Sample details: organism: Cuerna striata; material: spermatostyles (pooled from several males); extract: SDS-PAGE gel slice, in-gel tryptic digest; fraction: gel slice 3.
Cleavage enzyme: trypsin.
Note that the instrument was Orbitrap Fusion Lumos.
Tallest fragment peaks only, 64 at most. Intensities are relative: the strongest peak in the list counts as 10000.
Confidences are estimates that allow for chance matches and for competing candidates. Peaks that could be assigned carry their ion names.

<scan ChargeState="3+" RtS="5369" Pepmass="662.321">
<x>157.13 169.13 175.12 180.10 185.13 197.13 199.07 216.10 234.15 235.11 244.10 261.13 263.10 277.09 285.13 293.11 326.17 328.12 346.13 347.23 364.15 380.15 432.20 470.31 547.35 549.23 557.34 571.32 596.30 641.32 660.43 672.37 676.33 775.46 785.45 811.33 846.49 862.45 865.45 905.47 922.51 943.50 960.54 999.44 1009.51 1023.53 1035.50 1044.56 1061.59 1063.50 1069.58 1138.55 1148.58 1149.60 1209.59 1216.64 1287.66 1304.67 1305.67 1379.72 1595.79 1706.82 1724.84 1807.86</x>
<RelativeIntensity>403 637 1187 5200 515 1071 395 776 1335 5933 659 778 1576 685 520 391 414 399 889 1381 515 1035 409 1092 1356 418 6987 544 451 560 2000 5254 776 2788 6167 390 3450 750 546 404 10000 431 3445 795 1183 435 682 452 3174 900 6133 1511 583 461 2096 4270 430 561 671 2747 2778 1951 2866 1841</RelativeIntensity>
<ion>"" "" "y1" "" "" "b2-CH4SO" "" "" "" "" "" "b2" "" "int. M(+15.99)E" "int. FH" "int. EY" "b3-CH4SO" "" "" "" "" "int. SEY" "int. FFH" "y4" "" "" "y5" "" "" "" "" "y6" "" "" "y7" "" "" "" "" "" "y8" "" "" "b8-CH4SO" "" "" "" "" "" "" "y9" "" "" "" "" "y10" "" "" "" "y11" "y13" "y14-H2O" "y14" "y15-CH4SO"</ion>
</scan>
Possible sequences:
1. LM(+15.99)ESEYFFHLDSPVVR (near certain, 99%)
Modifications: oxidation on M2
Share of listed intensity explained: 53%
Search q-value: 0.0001
From protein: Pyruvate dehydrogenase E1 component subunit beta (g.38654, A0A1B6F652)
Precursor neutral mass: 1983.941 Da
Order taken from the database: L1-M2, S4-E5, P13-V15
Probably co-isolated: DFTNADLSILSK, charge 2, m/z 662.34; its peaks: y2 234.15, b2 263.10, y3 347.23, b3 364.15, y5 547.35, b5 549.23, y6 660.43, y7 775.46, y8 846.49, y9 960.54, y10 1061.59